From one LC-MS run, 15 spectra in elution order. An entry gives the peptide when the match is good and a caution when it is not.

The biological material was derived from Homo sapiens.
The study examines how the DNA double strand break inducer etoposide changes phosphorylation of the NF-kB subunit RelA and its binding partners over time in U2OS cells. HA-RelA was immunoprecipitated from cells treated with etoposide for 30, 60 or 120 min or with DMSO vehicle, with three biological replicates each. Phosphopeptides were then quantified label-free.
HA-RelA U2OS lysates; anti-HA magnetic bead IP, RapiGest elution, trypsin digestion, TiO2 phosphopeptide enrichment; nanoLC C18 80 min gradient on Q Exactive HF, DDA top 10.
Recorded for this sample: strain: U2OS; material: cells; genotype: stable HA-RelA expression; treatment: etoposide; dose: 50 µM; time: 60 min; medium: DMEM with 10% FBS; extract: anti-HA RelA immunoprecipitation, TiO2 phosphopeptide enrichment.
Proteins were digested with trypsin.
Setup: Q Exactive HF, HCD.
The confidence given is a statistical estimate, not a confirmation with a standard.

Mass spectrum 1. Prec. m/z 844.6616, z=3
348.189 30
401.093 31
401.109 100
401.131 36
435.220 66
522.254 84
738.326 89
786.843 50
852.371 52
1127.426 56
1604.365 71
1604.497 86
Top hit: GGGAGGNSDSDNLDSTDC[Carbamidomethyl]NSESSSGGK, 60%
Matched peaks: 348.19: y4 | 435.22: y5 | 522.25: y6 | 738.33: y8 | 852.37: y9 | 1127.43: y11

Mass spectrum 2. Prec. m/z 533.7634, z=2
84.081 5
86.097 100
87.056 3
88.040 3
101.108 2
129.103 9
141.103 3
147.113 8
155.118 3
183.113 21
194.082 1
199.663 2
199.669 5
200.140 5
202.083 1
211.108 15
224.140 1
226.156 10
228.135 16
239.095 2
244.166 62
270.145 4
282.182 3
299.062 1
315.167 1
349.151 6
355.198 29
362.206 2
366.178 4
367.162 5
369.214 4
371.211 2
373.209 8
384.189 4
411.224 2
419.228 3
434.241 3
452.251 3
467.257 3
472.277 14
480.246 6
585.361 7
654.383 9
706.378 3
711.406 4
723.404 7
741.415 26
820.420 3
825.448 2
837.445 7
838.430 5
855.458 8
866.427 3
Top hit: LNSS[Phospho]IVEPK, 95%
Molecular formula: C43H76N11O18P | Matched intensity: 74% | Cleavages seen: 7 of 8
Matched peaks: 84.08: imm K-NH3 | 86.10: imm L/I | 87.06: imm N | 101.11: imm K | 129.10: y1-H2O | 147.11: y1 | 200.14: a2 | 202.08: int(NS) | 211.11: b2-NH3 | 226.16: y2-H2O | 228.14: b2 | 244.17: y2 | 315.17: b3 | 355.20: y3-H2O | 371.21: y7-H3PO4^2 | 373.21: y3 | 384.19: b4-H3PO4 | 472.28: y4 | 585.36: y5 | 654.38: y6-H3PO4 | 741.42: y7-H3PO4 | 855.46: y8-H3PO4

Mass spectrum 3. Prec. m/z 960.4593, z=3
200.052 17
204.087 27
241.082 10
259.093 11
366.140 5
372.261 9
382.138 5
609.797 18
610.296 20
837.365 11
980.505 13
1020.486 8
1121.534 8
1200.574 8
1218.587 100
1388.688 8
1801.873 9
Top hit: TLS[Phospho]PTPASATAPTSQGIPTSDEESTPKK, 65% / T[Phospho]LSPTPASATAPTSQGIPTSDEESTPKK, 10% / TLSPT[Phospho]PASATAPTSQGIPTSDEESTPKK, 5%
Matched peaks for the leading candidate: 241.08: int(EE-H2O) | 259.09: int(EE) | 372.26: y3 | 382.14: b3 | 609.80: y11^2 | 610.30: y11^2 M+1 | 980.51: b11-H3PO4 | 1020.49: y9 | 1121.53: y10 | 1200.57: y11-H2O | 1218.59: y11 | 1388.69: y13 | 1801.87: y17

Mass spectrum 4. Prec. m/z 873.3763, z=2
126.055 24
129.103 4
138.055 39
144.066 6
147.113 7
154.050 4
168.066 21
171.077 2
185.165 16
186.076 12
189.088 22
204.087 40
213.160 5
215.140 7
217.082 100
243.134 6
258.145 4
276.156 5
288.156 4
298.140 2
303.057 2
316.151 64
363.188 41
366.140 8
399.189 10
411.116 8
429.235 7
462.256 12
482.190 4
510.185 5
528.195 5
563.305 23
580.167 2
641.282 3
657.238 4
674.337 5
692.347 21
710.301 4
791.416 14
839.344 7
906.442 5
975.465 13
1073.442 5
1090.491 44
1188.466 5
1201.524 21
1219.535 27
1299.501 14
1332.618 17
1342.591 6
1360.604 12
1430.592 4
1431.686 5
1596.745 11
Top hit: SEVIEDS[Phospho]DVETVSEK, 99%
Molecular formula: C68H113N16O35P | Matched intensity: 66% | Cleavages seen: 13 of 14
Matched peaks: 129.10: y1-H2O | 147.11: y1 | 185.17: int(VI-CO) | 189.09: a2 | 213.16: int(VI) | 215.14: int(IE-CO) | 217.08: b2 | 243.13: int(IE) | 258.15: y2-H2O | 276.16: y2 | 288.16: a3 | 298.14: b3-H2O | 316.15: b3 | 363.19: y3 | 429.24: b4 | 462.26: y4 | 563.31: y5 | 674.34: y6-H2O | 692.35: y6 | 791.42: y7 | 906.44: y8 | 975.47: y9-H3PO4 | 1073.44: y9 | 1090.49: y10-H3PO4 | 1188.47: y10 | 1219.54: y11-H3PO4 | 1299.50: y11-H2O | 1332.62: y12-H3PO4 | 1430.59: y12 | 1431.69: y13-H3PO4

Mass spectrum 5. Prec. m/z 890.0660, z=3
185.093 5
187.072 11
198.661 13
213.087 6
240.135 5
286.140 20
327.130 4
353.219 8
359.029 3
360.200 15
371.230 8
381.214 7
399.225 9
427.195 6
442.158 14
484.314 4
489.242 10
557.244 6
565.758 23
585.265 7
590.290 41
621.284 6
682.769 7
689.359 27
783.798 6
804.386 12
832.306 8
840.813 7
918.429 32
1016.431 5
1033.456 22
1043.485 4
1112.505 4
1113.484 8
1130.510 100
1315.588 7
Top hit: EGVILTNES[Phospho]AASTGQPDNDVTEGQR, 35% / EGVILTNESAAS[Phospho]TGQPDNDVTEGQR, 30% / EGVILT[Phospho]NESAASTGQPDNDVTEGQR, 20% / EGVILTNESAAST[Phospho]GQPDNDVTEGQR, 10%
Matched peaks for the leading candidate: 185.09: int(PD-CO) | 187.07: b2 | 213.09: int(PD) | 286.14: b3 | 327.13: int(PDN) | 360.20: y3 | 371.23: a4 | 381.21: b4-H2O | 399.23: b4 | 442.16: int(PDND) | 489.24: y4 | 557.24: y10-NH3^2 | 565.76: y10^2 | 590.29: y5 | 689.36: y6 | 804.39: y7 | 918.43: y8 | 1016.43: y9-NH3 | 1033.46: y9 | 1112.51: y10-H2O | 1113.48: y10-NH3 | 1130.51: y10 | 1315.59: y12

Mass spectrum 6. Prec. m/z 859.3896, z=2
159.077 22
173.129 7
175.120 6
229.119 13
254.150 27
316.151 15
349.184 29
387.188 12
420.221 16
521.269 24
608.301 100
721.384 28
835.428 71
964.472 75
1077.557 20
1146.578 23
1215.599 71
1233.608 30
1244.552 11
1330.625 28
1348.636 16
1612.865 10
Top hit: ASIDSS[Phospho]LENLSTASSR, 98%
Molecular formula: C65H113N20O32P | Matched intensity: 82% | Cleavages seen: 12 of 15
Matched peaks: 159.08: b2 | 175.12: y1 | 229.12: int(ID) | 254.15: b3-H2O | 316.15: int(SID) | 349.18: y3 | 387.19: b4 | 420.22: y4 | 521.27: y5 | 608.30: y6 | 721.38: y7 | 835.43: y8 | 964.47: y9 | 1077.56: y10 | 1146.58: y11-H3PO4 | 1233.61: y12-H3PO4 | 1244.55: y11 | 1348.64: y13-H3PO4

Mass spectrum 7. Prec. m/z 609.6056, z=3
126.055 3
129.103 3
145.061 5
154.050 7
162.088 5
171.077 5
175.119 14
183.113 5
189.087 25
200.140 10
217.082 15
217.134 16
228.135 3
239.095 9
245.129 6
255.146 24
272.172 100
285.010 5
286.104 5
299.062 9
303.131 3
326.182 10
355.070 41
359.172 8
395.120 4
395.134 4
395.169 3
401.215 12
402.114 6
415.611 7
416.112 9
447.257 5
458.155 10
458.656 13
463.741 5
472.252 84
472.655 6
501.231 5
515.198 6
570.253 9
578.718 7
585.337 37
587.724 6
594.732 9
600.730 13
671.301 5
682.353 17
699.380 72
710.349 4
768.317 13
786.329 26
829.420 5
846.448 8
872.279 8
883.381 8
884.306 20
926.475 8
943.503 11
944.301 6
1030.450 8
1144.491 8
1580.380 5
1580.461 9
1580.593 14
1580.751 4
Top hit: SES[Phospho]QKEDPFNIAEPR, 90% / S[Phospho]ESQKEDPFNIAEPR, 5%
Molecular formula: C74H116N21O31P | Matched intensity: 66% | Cleavages seen: 9 of 14
Matched peaks for the leading candidate: 175.12: y1 | 189.09: a2 | 200.14: int(NI-CO) | 217.08: b2 | 217.13: int(PF-CO) | 228.14: int(NI) | 245.13: int(PF) | 255.15: y2-NH3 | 272.17: y2 | 286.10: b3-H3PO4 | 359.17: int(PFN) | 401.22: y3 | 463.74: y8-NH3^2 | 472.25: y4 | 501.23: int(QKED) | 585.34: y5 | 671.30: b6-H3PO4 | 682.35: y6-NH3 | 699.38: y6 | 786.33: b7-H3PO4 | 829.42: y7-NH3 | 846.45: y7 | 883.38: b8-H3PO4 | 884.31: b7 | 926.48: y8-NH3 | 943.50: y8 | 1030.45: b9-H3PO4 | 1144.49: b10-H3PO4

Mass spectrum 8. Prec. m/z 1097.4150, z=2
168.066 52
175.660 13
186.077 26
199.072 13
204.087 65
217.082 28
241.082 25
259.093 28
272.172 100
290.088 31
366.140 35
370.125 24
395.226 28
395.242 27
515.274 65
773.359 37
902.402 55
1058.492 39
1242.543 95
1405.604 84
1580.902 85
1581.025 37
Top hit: ESSEEEYDS[Phospho]GVEEEGWPR, 90%
Molecular formula: C88H125N22O42P | Matched intensity: 57% | Cleavages seen: 6 of 17
Matched peaks: 199.07: b2-H2O | 217.08: b2 | 241.08: int(EE-H2O) | 259.09: int(EE) | 272.17: y2 | 515.27: y4 | 773.36: y6 | 902.40: y7 | 1058.49: y9 | 1242.54: y11-H3PO4 | 1405.60: y12-H3PO4

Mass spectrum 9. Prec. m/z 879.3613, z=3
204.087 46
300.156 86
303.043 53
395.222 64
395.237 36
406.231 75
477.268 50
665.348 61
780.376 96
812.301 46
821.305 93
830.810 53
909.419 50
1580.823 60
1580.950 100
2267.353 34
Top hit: ALDISLS[Phospho]SGEEDEGDEEDSTAGTTK, 35% / ALDIS[Phospho]LSSGEEDEGDEEDSTAGTTK, 25% / ALDISLSS[Phospho]GEEDEGDEEDSTAGTTK, 25%
Matched peaks for the leading candidate: 300.16: b3 | 406.23: y4 | 477.27: y5 | 665.35: y7 | 780.38: y8 | 909.42: y9

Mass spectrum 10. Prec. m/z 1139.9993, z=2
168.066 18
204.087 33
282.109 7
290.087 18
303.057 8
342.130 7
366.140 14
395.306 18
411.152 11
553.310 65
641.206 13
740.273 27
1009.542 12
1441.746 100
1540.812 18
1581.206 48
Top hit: DDS[Phospho]PDEVPSTFTVQQPPPSR, 60%
Matched peaks: 342.13: int(PDE) | 553.31: y5 | 641.21: b6-H3PO4 | 740.27: b7-H3PO4 | 1009.54: y9 | 1441.75: y13 | 1540.81: y14

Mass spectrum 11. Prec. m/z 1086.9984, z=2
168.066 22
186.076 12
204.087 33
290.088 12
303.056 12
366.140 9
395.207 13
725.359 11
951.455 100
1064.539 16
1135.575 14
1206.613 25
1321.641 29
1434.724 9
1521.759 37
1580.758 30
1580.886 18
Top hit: NSSS[Phospho]PVSLDAALPESSNVYR, 60% / NSS[Phospho]SPVSLDAALPESSNVYR, 15% / NS[Phospho]SSPVSLDAALPESSNVYR, 15%
Matched peaks for the leading candidate: 725.36: y6 | 951.46: y8 | 1064.54: y9 | 1135.58: y10 | 1206.61: y11 | 1321.64: y12 | 1434.72: y13 | 1521.76: y14

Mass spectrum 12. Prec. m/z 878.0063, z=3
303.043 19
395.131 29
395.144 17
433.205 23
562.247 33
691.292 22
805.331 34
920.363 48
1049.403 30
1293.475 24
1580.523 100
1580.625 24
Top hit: GDS[Phospho]IEEILADSEDEEDNEEEER, 55% / GDSIEEILADS[Phospho]EDEEDNEEEER, 30%
Matched peaks for the leading candidate: 433.21: y3 | 562.25: y4 | 691.29: y5 | 805.33: y6 | 920.36: y7 | 1049.40: y8 | 1293.48: y10

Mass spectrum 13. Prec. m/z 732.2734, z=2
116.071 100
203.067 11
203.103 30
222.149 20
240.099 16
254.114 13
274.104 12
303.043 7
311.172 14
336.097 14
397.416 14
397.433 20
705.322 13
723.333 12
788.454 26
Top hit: SDASS[Phospho]PTIS[Phospho]PASSP, 45% / SDAS[Phospho]SPTIS[Phospho]PASSP, 10% / SDAS[Phospho]S[Phospho]PTISPASSP, 5% / SDASSPTIS[Phospho]PAS[Phospho]SP, 5%
Matched peaks for the leading candidate: 116.07: y1 | 203.07: b2 | 203.10: y2 | 274.10: b3 | 336.10: int(S[Phospho]PA)

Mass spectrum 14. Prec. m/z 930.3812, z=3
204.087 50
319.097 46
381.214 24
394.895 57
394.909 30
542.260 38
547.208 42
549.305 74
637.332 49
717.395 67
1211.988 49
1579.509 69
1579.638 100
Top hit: [Acetyl]-M[Oxidation]EVEAVC[Carbamidomethyl]GGAGEVEAQDS[Phospho]DPAPAFSK, 60%
Matched peaks: 319.10: b2 | 381.21: y3 | 547.21: b4 | 549.31: y5 | 717.40: y7

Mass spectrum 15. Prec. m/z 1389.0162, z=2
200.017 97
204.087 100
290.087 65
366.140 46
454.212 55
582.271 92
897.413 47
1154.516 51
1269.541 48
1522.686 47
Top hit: TES[Phospho]EEEEENAS[Phospho]LDEQDSLGAC[Carbamidomethyl]FK, 50% / T[Phospho]ESEEEEENAS[Phospho]LDEQDSLGAC[Carbamidomethyl]FK, 35%
Matched peaks for the leading candidate: 454.21: y3 | 582.27: y5 | 897.41: y8 | 1154.52: y10 | 1269.54: y11 | 1522.69: y14-H3PO4